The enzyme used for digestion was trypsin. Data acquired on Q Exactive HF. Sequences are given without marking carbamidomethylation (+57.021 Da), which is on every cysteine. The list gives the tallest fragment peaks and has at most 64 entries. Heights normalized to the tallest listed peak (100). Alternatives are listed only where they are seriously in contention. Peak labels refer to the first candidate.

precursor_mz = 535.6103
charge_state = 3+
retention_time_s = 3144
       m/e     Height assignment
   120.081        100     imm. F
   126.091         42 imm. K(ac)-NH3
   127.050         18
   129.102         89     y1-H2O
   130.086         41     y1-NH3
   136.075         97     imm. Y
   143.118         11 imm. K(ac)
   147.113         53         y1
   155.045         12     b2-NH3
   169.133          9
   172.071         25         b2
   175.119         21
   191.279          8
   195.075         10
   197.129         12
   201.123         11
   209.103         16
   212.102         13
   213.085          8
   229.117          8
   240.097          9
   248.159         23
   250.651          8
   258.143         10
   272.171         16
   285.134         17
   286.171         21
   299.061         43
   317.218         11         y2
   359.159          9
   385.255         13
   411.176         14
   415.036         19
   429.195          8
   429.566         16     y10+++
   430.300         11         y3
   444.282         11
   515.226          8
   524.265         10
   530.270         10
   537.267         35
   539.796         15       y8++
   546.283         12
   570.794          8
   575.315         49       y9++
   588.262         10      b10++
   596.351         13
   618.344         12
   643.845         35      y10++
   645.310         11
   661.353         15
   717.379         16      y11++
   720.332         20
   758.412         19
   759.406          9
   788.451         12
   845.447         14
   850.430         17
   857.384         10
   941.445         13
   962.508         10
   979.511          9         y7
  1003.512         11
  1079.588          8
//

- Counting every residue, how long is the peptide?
  The peptide is 13 residues long.

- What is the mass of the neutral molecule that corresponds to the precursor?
  1603.809 Da [(m/z − 1.00728) × 3].

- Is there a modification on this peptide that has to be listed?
  Yes, list acetylation on K12.

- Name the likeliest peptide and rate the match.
  GNFHAVYRDDLK[+42.0106]K
Conf.: 0.90